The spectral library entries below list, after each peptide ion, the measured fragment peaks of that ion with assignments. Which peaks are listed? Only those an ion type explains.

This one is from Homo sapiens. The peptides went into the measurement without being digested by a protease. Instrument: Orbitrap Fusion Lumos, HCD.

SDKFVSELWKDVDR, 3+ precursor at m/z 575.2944
112.0870 52 immonium R-NH3
120.0809 534 immonium F
159.0918 446 immonium W
175.0715 95 a2
175.1191 338 y1
203.0664 98 b2
216.1342 103 int(DK-CO)
217.0824 55 int(SE)
219.1493 170 int(FV-CO)
244.1289 105 int(DK)
247.1436 77 int(FV)
276.1705 62 int(KF)
313.1502 98 b3-H2O
315.1818 51 int(WK)
316.6714 122 y5^2
331.1609 80 b3
389.2151 211 y3
409.7119 141 y6^2
460.2198 100 b4-H2O
466.2537 181 y7^2
478.2298 218 b4
504.2418 638 y4
507.9409 324 y12^3
569.2892 206 precursor-H2O^3
569.6241 253 precursor-NH3^3
577.2990 110 b5
615.3111 49 y5-NH3
623.8262 695 y10^2
632.3376 593 y5
688.3486 78 y11-H2O^2
697.3605 999 y11^2
761.4076 193 y12^2
793.3703 132 b7
818.4173 459 y6
906.4562 124 b8
931.5029 109 y7
1147.5790 159 y9
Estimated confidence: near certain

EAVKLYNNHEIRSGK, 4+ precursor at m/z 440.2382
110.0714 361 immonium H
129.1022 999 y1-H2O
130.0862 59 y1-NH3
136.0757 411 immonium Y
147.1129 51 y1
173.0920 101 a2
183.0764 72 b2-H2O
201.0870 37 b2
228.1703 85 int(VK)
276.1552 100 y7^3
280.6792 218 y5^2
291.1665 36 y3
314.1700 54 y8^3
336.1951 62 y6-H2O^2
345.2003 79 y6^2
406.5358 41 y10^3
410.2415 48 b4-H2O
413.7297 228 y7^2
435.7348 433 precursor-H2O^4
435.9854 545 precursor-NH3^4
444.2327 69 y11^3
447.2678 61 y4
462.2384 51 y8-NH3^2
470.7520 101 y8^2
486.9315 116 y12^3
519.2595 141 y9-NH3^2
519.9545 47 y13^3
523.3237 294 b5-H2O
526.2717 38 b9-H2O^2
527.7734 179 y9^2
537.9461 98 b14^3
560.3519 152 y5
590.7923 39 b10-H2O^2
600.2988 37 y10-H2O^2
600.7908 148 y10-NH3^2
609.3048 280 y10^2
656.8422 40 y11-H2O^2
657.3353 146 y11-NH3^2
665.8469 294 y11^2
671.3871 40 y6-H2O
672.3694 38 y6-NH3
686.3877 73 b6-H2O
689.3940 172 y6
721.3826 44 y12-NH3^2
729.8951 85 y12^2
826.4519 39 y7
Estimated confidence: near certain